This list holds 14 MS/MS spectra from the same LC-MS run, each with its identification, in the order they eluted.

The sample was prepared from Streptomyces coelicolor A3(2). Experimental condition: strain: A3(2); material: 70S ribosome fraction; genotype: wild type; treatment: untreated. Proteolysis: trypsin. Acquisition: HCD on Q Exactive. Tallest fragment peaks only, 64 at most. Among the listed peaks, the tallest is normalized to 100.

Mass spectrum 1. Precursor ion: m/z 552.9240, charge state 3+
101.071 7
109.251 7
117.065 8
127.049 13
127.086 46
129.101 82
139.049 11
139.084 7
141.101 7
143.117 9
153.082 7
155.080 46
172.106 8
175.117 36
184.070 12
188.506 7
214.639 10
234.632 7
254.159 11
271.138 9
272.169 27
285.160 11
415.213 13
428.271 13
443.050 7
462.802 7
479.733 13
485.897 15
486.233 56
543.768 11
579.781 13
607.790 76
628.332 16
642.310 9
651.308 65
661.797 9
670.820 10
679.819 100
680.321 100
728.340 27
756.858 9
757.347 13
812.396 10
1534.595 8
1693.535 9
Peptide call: GSGPGSGAQEGSAADRPR (high, 99%)
Mass error: -6.6 ppm
Protein match: Uncharacterized protein (SCO1771, Q9S229)
Order not fixed by the main ion series: G1-S2, G7-A8, G11-D15
Peak identities: 101.071: immonium Q | 117.065: a2 | 127.049: b2-H2O | 127.086: GP-CO internal | 155.080: GP internal | 175.117: y1 | 184.070: b3-H2O | 214.639: y3++ | 254.159: y2-H2O | 272.169: y2 | 415.213: y8++ | 428.271: y3 | 479.733: y9++ | 485.897: y15+++ | 543.768: y10++ | 607.790: y12++ | 642.310: y13-H2O++ | 651.308: y13++ | 670.820: y14-H2O++ | 679.819: y14++ | 680.321: y14++ iso1 | 728.340: y15++ | 756.858: y16++ | 812.396: y8-NH3

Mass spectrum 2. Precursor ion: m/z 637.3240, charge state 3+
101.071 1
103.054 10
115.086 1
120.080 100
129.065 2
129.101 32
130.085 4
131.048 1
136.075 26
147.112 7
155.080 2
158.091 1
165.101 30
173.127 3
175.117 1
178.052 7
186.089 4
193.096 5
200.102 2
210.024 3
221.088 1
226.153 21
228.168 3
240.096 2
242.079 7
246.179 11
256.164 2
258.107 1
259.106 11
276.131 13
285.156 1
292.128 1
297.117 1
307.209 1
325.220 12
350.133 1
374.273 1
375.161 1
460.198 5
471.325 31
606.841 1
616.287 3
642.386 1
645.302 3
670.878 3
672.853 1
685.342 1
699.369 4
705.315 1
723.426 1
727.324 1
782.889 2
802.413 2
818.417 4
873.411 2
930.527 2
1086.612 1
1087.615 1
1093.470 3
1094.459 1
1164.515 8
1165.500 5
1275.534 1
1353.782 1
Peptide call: FQAGYEQGVKDTDPKVK (fairly high, 90%)
Mass error: -4.2 ppm
Order not fixed by the main ion series: F1-Q2, A3-Q7, G8-V9, D11-D13
Peak identities: 101.071: immonium Q | 120.080: immonium F | 129.065: AG internal | 129.101: y1-H2O | 130.085: y1-NH3 | 136.075: immonium Y | 147.112: y1 | 193.096: GY-CO internal | 200.102: QA internal | 221.088: GY internal | 226.153: PK internal | 228.168: y2-H2O | 240.096: EQ-H2O internal | 246.179: y2 | 258.107: EQ internal | 259.106: b2-NH3 | 276.131: b2 | 285.156: QGV internal | 292.128: AGY internal | 325.220: PKV internal | 350.133: GYE internal | 374.273: y3 | 460.198: KDTD internal | 471.325: y4 | 802.413: y7 | 873.411: b16-H2O++ | 930.527: y8 | 1086.612: y10 | 1087.615: y10 iso1

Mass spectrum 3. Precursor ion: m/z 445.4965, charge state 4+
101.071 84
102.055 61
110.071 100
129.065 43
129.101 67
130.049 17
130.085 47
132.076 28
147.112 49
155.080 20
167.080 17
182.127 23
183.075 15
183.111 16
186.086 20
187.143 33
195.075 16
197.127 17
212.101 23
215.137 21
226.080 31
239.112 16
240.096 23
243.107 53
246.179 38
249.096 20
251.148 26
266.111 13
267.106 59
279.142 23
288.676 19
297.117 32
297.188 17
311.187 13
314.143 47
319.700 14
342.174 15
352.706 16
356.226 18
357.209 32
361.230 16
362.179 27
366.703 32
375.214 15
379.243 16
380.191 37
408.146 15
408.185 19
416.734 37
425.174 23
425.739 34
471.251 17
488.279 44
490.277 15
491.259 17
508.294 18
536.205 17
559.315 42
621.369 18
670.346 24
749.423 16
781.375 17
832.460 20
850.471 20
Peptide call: KIHEIQTIEQANQVK (high, 99%)
Mass error: -6.6 ppm
Protein match: Large ribosomal subunit protein bL9 (rplI, Q9X8U5)
Order not fixed by the main ion series: K1-H3, E4-I5, I8-Q10, N12-Q13
Peak identities: 101.071: immonium Q | 102.055: immonium E | 110.071: immonium H | 129.101: y1-H2O | 130.085: y1-NH3 | 147.112: y1 | 246.179: y2 | 311.187: b5++ | 314.143: QAN internal | 342.174: NQV internal | 356.226: y3-H2O | 357.209: y3-NH3 | 361.230: b3-H2O | 362.179: IHE-H2O internal | 366.703: b6-NH3++ | 375.214: b6++ | 379.243: b3 | 380.191: IHE internal | 416.734: b7-H2O++ | 425.739: b7++ | 471.251: y4-NH3 | 488.279: y4 | 490.277: b4-H2O | 491.259: b4-NH3 | 559.315: y5 | 621.369: b5 | 670.346: y6-NH3 | 749.423: b6 | 832.460: b7-H2O | 850.471: b7

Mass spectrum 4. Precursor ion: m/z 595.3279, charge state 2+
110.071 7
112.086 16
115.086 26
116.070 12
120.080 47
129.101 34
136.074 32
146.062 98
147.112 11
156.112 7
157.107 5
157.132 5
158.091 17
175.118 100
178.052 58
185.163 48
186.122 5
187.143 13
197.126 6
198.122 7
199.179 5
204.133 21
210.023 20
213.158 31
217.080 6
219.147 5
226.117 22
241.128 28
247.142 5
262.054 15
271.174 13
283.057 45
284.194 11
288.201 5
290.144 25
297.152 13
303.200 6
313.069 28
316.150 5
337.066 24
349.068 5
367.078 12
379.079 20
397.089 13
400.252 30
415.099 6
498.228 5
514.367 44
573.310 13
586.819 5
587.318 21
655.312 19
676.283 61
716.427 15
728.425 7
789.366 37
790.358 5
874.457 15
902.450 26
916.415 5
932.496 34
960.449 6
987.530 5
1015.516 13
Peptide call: TRSESDLIIR (high, 99%)
Mass error: -4.2 ppm
Protein match: Isoprenyl transferase 2 (uppS2, Q9XA06)
Order not fixed by the main ion series: T1-R2, S3-E4, S5-D6
Peak identities: 112.086: immonium R-NH3 | 157.107: y1-H2O | 158.091: y1-NH3 | 175.118: y1 | 241.128: b2-NH3 | 271.174: y2-NH3 | 288.201: y2 | 316.150: SDL internal | 514.367: y4 | 676.283: b6 | 716.427: y6 | 789.366: b7 | 874.457: a8 | 902.450: b8 | 932.496: y8

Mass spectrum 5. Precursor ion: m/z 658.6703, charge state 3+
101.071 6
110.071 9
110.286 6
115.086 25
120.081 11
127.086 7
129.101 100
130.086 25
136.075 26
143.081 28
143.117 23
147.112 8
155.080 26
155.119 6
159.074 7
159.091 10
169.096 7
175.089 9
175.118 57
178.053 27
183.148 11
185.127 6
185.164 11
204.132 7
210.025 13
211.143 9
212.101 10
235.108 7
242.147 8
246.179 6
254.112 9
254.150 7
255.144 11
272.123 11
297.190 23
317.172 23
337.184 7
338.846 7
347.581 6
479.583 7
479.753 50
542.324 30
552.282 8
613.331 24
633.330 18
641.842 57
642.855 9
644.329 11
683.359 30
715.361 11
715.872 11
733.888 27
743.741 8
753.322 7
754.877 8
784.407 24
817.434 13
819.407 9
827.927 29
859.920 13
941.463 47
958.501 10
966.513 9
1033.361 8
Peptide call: AALSTTM[Oxidation]GPGIPLDSNRTR (fairly high, 90%)
Mass error: -5.5 ppm
Protein match: Large ribosomal subunit protein uL1 (rplA, P48950)
Order not fixed by the main ion series: S4-T6, P9-I11, P12-D14, S15-T18
Peak identities: 115.086: a2 | 143.081: b2 | 175.118: y1 | 212.101: GPG internal | 317.172: y5++ | 479.753: y8++ | 613.331: y11++ | 633.330: y12-NH3++ | 641.842: y12++ | 683.359: y13-CH4SO++ | 715.361: y13++ | 827.927: y16-CH4SO++ | 859.920: y16++ | 958.501: y8

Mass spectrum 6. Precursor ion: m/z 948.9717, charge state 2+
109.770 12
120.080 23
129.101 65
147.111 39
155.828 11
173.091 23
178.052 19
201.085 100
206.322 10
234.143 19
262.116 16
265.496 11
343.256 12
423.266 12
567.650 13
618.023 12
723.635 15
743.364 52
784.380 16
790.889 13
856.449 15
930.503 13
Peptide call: EAVQDGNAQKITFNFSK (fairly high, 90%)
Mass error: -4.7 ppm
Protein match: Lipoprotein (SCO4231, Q9L0R0)
Order not fixed by the main ion series: E1-A2, V3-K10, T12-F15
Peak identities: 120.080: immonium F | 129.101: y1-H2O | 147.111: y1 | 173.091: a2 | 201.085: b2 | 234.143: y2 | 262.116: FN internal | 743.364: y6 | 790.889: y14-NH3++ | 856.449: y7

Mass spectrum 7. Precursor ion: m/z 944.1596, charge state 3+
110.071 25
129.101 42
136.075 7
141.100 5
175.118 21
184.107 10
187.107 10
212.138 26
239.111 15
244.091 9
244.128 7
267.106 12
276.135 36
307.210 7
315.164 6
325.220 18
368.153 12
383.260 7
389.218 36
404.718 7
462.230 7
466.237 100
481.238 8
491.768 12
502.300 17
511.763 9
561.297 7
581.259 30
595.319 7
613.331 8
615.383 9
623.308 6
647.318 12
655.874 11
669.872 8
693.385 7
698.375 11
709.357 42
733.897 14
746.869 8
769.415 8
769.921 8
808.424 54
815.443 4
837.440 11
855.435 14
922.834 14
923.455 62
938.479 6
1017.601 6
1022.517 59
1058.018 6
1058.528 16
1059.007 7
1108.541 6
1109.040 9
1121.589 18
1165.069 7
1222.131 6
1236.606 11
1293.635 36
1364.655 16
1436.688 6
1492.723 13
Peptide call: M[Oxidation]KIILTHEVSGLGAAGDVVDVKDGYAR (high, 99%)
Mass error: -4.4 ppm
Protein match: Large ribosomal subunit protein bL9 (rplI, Q9X8U5)
Order not fixed by the main ion series: M1-K2, H7-E8, V9-G11, G24-A26
Peak identities: 110.071: immonium H | 136.075: immonium Y | 175.118: y1 | 187.107: VS internal | 212.138: b2-CH4SO | 239.111: TH internal | 244.091: AGD internal | 244.128: KD internal | 267.106: HE internal | 276.135: b2 | 315.164: SGLG internal | 325.220: b3-CH4SO | 368.153: THE internal | 389.218: b3 | 404.718: y7++ | 462.230: y8++ | 466.237: y4 | 481.238: LTHE internal | 491.768: b8++ | 502.300: b4 | 511.763: y9++ | 561.297: y10++ | 581.259: y5 | 613.331: b11++ | 615.383: b5 | 647.318: y12++ | 669.872: b12++ | 698.375: b13++ | 709.357: y6 | 733.897: b14++ | 746.869: y15++ | 769.415: b15++ | 769.921: b15++ iso1 | 808.424: y7 | 855.435: b17++ | 923.455: y8 | 938.479: precursor-NH3+++ | 1017.601: b9-CH4SO | 1022.517: y9 | 1058.018: y21++ | 1058.528: y21++ iso1 | 1108.541: y22++ | 1109.040: y22++ iso1 | 1121.589: y10 | 1165.069: y23++ | 1236.606: y11 | 1293.635: y12 | 1364.655: y13 | 1492.723: y15

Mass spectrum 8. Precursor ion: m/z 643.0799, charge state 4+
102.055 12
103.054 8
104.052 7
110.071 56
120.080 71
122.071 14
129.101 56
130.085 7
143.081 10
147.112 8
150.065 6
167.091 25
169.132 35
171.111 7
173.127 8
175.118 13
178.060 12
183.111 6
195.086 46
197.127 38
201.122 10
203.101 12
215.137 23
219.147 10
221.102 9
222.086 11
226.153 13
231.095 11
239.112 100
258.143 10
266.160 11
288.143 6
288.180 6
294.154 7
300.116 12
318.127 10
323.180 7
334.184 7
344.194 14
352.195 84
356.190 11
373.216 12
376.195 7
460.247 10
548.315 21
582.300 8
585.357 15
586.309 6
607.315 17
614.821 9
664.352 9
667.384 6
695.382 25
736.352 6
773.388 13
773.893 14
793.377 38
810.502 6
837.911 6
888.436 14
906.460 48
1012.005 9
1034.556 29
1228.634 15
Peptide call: THIPVFVTESMVGHKLGEFSPTR (high, 99%)
Mass error: -9.9 ppm
Protein match: Small ribosomal subunit protein uS19 (rpsS, Q9L0D6)
Order not fixed by the main ion series: T1-H2, P4-V5, S10-M11, P21-T22
Peak identities: 102.055: immonium E | 104.052: immonium M | 110.071: immonium H | 120.080: immonium F | 167.091: GH-CO internal | 169.132: PV-CO internal | 171.111: LG internal | 173.127: VT-CO internal | 175.118: y1 | 183.111: VT-H2O internal | 195.086: GH internal | 197.127: PV internal | 201.122: VT internal | 203.101: TE-CO internal | 221.102: b2-H2O | 231.095: TE internal | 239.112: b2 | 266.160: HK internal | 294.154: VGH internal | 300.116: TES-H2O internal | 318.127: TES internal | 323.180: GHK internal | 334.184: b3-H2O | 344.194: PVF internal | 352.195: b3 | 356.190: y3-NH3 | 373.216: y3 | 460.247: y4 | 548.315: b5 | 586.309: y10++ | 607.315: y5 | 614.821: y11++ | 664.352: y12++ | 667.384: a6 | 695.382: b6 | 736.352: y6 | 773.388: y14++ | 773.893: y14++ iso1 | 793.377: y7 | 837.911: y15++ | 888.436: y16++ | 906.460: y8 | 1034.556: y9 | 1228.634: y11

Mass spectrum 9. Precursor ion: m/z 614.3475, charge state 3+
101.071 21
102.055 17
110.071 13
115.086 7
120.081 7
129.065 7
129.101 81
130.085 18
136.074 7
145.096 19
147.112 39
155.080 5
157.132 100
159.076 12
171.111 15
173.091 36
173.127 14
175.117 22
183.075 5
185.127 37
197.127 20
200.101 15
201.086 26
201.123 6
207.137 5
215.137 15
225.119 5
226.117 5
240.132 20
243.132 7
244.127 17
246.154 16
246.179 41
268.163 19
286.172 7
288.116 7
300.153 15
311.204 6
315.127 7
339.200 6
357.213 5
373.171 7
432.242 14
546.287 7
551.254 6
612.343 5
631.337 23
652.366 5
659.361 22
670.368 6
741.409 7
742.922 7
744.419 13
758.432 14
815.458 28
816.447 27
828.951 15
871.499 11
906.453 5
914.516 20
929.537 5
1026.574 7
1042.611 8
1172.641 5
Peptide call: ALTAAELEKVALAQADVK (high, 99%)
Mass error: -5.4 ppm
Protein match: Lipoprotein (SCO4739, O86780)
Order not fixed by the main ion series: A1-L2, A5-L7, A13-Q14, A15-D16
Peak identities: 101.071: immonium Q | 102.055: immonium E | 129.101: y1-H2O | 130.085: y1-NH3 | 145.096: TA-CO internal | 147.112: y1 | 155.080: TA-H2O internal | 157.132: a2 | 171.111: VA internal | 173.091: TA internal | 183.075: AE-H2O internal | 185.127: b2 | 197.127: LT-H2O internal | 200.101: AQ internal | 201.086: AE internal | 215.137: LT internal | 225.119: EL-H2O internal | 226.117: TAA-H2O internal | 243.132: EL internal | 244.127: TAA internal | 246.179: y2 | 268.163: b3-H2O | 286.172: b3 | 315.127: QAD internal | 339.200: b4-H2O | 357.213: b4 | 373.171: TAAE internal | 432.242: y4 | 631.337: y6 | 652.366: b7-H2O | 670.368: b7 | 742.922: y14++ | 744.419: y7 | 815.458: y8 | 828.951: y16++ | 914.516: y9 | 1026.574: b10 | 1042.611: y10

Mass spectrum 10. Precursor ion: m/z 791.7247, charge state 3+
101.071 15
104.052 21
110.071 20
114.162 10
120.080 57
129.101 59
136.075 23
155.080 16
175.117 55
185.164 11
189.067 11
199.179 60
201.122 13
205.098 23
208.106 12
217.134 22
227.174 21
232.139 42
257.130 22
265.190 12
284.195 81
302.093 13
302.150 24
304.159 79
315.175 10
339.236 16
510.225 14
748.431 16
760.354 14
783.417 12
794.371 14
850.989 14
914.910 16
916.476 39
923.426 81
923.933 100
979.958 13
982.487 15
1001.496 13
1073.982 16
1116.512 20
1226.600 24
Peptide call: LLGMLPGMGQMKDQINNLDER (fairly high, 90%)
Mass error: -5.4 ppm
Protein match: Signal recognition particle protein (ffh, O69874)
Order not fixed by the main ion series: P6-K12, Q14-I15, N16-D19
Peak identities: 101.071: immonium Q | 104.052: immonium M | 155.080: PG internal | 175.117: y1 | 189.067: GM internal | 199.179: a2 | 227.174: b2 | 284.195: b3 | 302.150: LGM internal | 304.159: y2 | 760.354: y6 | 914.910: y16-NH3++ | 923.426: y16++ | 923.933: y16++ iso1 | 979.958: y17++ | 1001.496: y8 | 1116.512: y9 | 1226.600: y10-H2O

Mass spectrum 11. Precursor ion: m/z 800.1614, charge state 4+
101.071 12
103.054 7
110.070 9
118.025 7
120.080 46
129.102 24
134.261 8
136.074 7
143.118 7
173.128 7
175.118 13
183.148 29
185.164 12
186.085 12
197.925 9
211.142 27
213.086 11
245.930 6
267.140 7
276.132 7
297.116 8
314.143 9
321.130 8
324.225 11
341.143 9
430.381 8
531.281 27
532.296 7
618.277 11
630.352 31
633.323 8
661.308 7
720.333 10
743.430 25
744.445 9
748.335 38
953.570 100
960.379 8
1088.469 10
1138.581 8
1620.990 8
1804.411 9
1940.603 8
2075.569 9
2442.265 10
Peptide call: RAASSGMSPDQFAQAVVEQGQVPLLVGEVAR (fairly high, 90%)
Mass error: -4.2 ppm
Protein match: Trigger factor (tig, Q9F314)
Order not fixed by the main ion series: R1-M7, P9-Q11, A13-V22, P23-L24, G27-A30
Peak identities: 101.071: immonium Q | 120.080: immonium F | 175.118: y1 | 183.148: PL-CO internal | 186.085: QG internal | 211.142: PL internal | 213.086: PD internal | 276.132: QF internal | 314.143: QGQ internal | 324.225: PLL internal | 341.143: PDQ internal | 531.281: y5 | 618.277: b12++ | 630.352: y6 | 661.308: b7 | 743.430: y7 | 748.335: b8 | 953.570: y9 | 1088.469: b11

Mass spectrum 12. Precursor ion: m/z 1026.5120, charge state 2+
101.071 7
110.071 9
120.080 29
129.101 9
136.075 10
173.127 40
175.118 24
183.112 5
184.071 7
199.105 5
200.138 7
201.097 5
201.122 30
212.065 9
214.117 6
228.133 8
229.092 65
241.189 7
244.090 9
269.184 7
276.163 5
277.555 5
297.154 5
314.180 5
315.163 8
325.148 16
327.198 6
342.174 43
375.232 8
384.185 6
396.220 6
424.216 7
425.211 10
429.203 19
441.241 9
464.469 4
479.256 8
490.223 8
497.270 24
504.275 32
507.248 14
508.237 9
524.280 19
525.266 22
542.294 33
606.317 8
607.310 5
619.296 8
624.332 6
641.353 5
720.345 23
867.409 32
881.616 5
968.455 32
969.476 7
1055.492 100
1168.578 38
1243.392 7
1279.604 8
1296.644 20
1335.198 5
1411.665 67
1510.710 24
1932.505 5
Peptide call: TVNNLVDQLSTFTDEVTR (high, 99%)
Mass error: -3.7 ppm
Protein match: Circadian input-output histidine kinase CikA (SCO5748, O86808)
Order not fixed by the main ion series: T1-V2
Peak identities: 101.071: immonium Q | 120.080: immonium F | 173.127: a2 | 175.118: y1 | 183.112: b2-H2O | 200.138: NL-CO internal | 201.097: NN-CO internal | 201.122: b2 | 214.117: VN internal | 228.133: NL internal | 229.092: NN internal | 244.090: DQ internal | 276.163: y2 | 297.154: b3-H2O | 315.163: b3 | 327.198: NLV internal | 342.174: NNL internal | 375.232: y3 | 429.203: b4 | 441.241: VNNL internal | 504.275: y4 | 524.280: b5-H2O | 525.266: b5-NH3 | 542.294: b5 | 619.296: y5 | 624.332: b6-NH3 | 641.353: b6 | 720.345: y6 | 867.409: y7 | 968.455: y8 | 1055.492: y9 | 1168.578: y10 | 1279.604: y11-NH3 | 1296.644: y11 | 1411.665: y12 | 1510.710: y13

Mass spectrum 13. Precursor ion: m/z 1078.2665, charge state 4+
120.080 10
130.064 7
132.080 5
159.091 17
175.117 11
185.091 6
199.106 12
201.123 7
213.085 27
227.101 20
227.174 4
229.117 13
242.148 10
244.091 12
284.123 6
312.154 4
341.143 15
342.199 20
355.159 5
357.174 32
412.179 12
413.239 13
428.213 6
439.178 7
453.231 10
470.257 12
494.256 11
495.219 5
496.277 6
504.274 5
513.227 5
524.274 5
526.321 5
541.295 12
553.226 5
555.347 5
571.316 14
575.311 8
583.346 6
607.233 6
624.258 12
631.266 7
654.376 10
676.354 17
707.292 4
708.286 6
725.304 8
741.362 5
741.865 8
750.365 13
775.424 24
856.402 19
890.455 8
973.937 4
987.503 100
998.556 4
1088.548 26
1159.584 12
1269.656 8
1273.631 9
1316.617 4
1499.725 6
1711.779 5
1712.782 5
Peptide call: LQDLLAPEGAFEPEVHSGFEFWVPDPENATPDVTASLER (fairly high, 90%)
Mass error: -2.8 ppm
Protein match: DUF5926 domain-containing protein (SCO3974, Q93J33)
Order not fixed by the main ion series: L1-Q2, P7-V23, P24-D25, P26-E27, S36-E38
Peak identities: 120.080: immonium F | 159.091: immonium W | 175.117: y1 | 185.091: PD-CO internal | 199.106: TP internal | 201.123: VT internal | 213.085: PD internal | 227.101: PE internal | 227.174: LL internal | 229.117: DL internal | 242.148: b2 | 244.091: QD internal | 284.123: PEG internal | 312.154: VPD internal | 341.143: PEN internal | 342.199: DLL internal | 355.159: APEG internal | 357.174: b3 | 412.179: PENA internal | 413.239: DLLA internal | 439.178: PDPE internal | 453.231: b4-NH3 | 470.257: b4 | 494.256: y9++ | 504.274: y4 | 513.227: PENAT internal | 555.347: a5 | 575.311: y5 | 583.346: b5 | 624.258: PDPENA internal | 631.266: PEGAFE internal | 654.376: b6 | 676.354: y6 | 741.362: y14-H2O++ | 741.865: y14-H2O++ iso1 | 750.365: y14++ | 775.424: y7 | 856.402: y16++ | 890.455: y8 | 987.503: y9 | 1088.548: y10 | 1159.584: y11 | 1273.631: y12 | 1499.725: y14

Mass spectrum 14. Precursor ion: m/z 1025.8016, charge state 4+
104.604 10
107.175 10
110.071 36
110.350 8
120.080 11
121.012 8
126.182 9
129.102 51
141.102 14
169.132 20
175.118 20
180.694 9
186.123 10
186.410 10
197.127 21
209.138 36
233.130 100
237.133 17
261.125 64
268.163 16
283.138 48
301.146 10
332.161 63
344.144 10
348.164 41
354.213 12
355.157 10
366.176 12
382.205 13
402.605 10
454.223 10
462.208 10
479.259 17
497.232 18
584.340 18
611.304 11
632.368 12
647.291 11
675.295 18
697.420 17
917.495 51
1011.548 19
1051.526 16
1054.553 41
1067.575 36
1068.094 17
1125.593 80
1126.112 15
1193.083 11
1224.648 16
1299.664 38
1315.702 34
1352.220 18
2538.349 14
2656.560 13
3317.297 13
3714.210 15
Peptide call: M[Oxidation]LAEDVVIDGKVIAPANVDLGDVLIDALVAHGVEEVKTR (fairly high, 90%)
Mass error: -2.5 ppm
Protein match: DNA-directed RNA polymerase subunit beta' (rpoC, Q8CJT1)
Order not fixed by the main ion series: M1-L2, E4-V6, V7-A14, P15-L28, G32-E34, E35-T38
Peak identities: 110.071: immonium H | 175.118: y1 | 186.123: GK internal | 197.127: b2-CH4SO | 233.130: a2 | 261.125: b2 | 268.163: b3-CH4SO | 283.138: PAN internal | 301.146: DGK internal | 332.161: b3 | 344.144: EDV internal | 382.205: PANV internal | 497.232: PANVD internal | 632.368: y5 | 675.295: b6 | 917.495: y8 | 1054.553: y9 | 1125.593: y10 | 1224.648: y11 | 1315.702: y25++